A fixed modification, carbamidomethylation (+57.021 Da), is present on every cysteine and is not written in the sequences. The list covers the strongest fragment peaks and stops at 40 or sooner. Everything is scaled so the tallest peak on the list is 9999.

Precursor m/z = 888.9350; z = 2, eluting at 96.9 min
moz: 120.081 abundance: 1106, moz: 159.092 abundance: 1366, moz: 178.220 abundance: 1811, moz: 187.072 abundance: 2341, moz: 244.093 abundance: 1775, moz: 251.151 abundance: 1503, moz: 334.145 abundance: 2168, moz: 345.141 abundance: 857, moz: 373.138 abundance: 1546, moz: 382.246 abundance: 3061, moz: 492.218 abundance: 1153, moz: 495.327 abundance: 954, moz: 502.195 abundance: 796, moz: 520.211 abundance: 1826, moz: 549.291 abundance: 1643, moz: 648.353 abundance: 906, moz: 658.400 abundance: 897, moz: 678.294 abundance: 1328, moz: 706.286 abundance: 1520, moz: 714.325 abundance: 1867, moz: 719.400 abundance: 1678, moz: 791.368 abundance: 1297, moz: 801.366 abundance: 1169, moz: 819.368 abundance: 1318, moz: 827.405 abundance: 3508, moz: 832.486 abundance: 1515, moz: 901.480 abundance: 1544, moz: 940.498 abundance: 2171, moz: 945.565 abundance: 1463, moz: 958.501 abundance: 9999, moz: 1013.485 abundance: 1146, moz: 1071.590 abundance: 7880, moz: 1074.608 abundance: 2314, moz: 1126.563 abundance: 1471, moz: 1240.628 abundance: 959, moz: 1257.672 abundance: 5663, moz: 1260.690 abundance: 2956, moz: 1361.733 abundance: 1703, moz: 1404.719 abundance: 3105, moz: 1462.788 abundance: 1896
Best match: GEGEFWLGNEYLHLL
Certainty: 0.99
Modified residues: none | Molecular formula: C84H117N19O24 | Intensity explained: 64% | Bond coverage: 10 of 14 | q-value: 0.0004 | Observed mass: 1775.855 Da | Cleavage: one end was not made by the enzyme | Stretches of unproven order: G1-E2, N9-E10, H13-L15
What each peak is:
moz: 120.081 abundance: 1106 id: imm F, moz: 159.092 abundance: 1366 id: imm W, moz: 178.220 abundance: 1811 id: unknown, moz: 187.072 abundance: 2341 id: b2, moz: 244.093 abundance: 1775 id: b3, moz: 251.151 abundance: 1503 id: internal LH, moz: 334.145 abundance: 2168 id: unknown, moz: 345.141 abundance: 857 id: a4, moz: 373.138 abundance: 1546 id: b4, moz: 382.246 abundance: 3061 id: y3, moz: 492.218 abundance: 1153 id: unknown, moz: 495.327 abundance: 954 id: y4, moz: 502.195 abundance: 796 id: b5-H2O, moz: 520.211 abundance: 1826 id: b5, moz: 549.291 abundance: 1643 id: unknown, moz: 648.353 abundance: 906 id: unknown, moz: 658.400 abundance: 897 id: y5, moz: 678.294 abundance: 1328 id: a6, moz: 706.286 abundance: 1520 id: b6, moz: 714.325 abundance: 1867 id: unknown, moz: 719.400 abundance: 1678 id: unknown, moz: 791.368 abundance: 1297 id: unknown, moz: 801.366 abundance: 1169 id: b7-H2O, moz: 819.368 abundance: 1318 id: b7, moz: 827.405 abundance: 3508 id: unknown, moz: 832.486 abundance: 1515 id: unknown, moz: 901.480 abundance: 1544 id: y7, moz: 940.498 abundance: 2171 id: y8-H2O, moz: 945.565 abundance: 1463 id: unknown, moz: 958.501 abundance: 9999 id: y8, moz: 1013.485 abundance: 1146 id: unknown, moz: 1071.590 abundance: 7880 id: y9, moz: 1074.608 abundance: 2314 id: unknown, moz: 1126.563 abundance: 1471 id: unknown, moz: 1240.628 abundance: 959 id: y10-NH3, moz: 1257.672 abundance: 5663 id: y10, moz: 1260.690 abundance: 2956 id: unknown, moz: 1361.733 abundance: 1703 id: unknown, moz: 1404.719 abundance: 3105 id: y11, moz: 1462.788 abundance: 1896 id: unknown

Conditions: Protease used: trypsin. How were the spectra acquired? On Orbitrap Fusion Lumos, using HCD.